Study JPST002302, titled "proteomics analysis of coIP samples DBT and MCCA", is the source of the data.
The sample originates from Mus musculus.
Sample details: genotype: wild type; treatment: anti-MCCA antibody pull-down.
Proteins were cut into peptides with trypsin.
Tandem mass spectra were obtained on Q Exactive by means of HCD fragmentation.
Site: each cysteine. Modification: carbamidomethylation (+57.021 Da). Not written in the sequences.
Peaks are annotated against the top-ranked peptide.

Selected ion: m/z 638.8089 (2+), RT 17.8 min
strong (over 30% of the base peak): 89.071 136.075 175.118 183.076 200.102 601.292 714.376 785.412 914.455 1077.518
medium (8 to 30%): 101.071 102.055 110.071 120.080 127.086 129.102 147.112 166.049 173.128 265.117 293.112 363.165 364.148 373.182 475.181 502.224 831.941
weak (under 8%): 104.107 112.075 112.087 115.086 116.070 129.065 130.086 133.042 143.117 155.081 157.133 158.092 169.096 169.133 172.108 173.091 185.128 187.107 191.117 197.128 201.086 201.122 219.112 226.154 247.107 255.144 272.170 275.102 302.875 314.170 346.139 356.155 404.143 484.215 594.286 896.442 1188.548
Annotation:
mz,ion
1077.518,y9
200.102,b2
785.412,y7
183.076,b2-NH3
601.292,y5
914.455,y8
714.376,y6
136.075,imm. Y
175.118,y1
502.224,y4
373.182,y3
364.148,internal-YEA
293.112,internal-YE
101.071,imm. Q
363.165,b3
265.117,internal-YE-CO
102.055,imm. E
475.181,b4-NH3
594.286,y10-H2O(2+)
158.092,y1-NH3
356.155,y3-NH3
172.108,a2
112.087,imm. R-NH3
1188.548,y10-NH3
201.086,internal-EA
157.133,internal-AL-CO
275.102,internal-YE-H2O
314.170,internal-EAL
896.442,y8-H2O
185.128,internal-AL
173.091,internal-EA-CO
346.139,b3-NH3
484.215,y4-H2O
ID: AQYEALVETN[Ammonia-loss]R
Match confidence: 0.75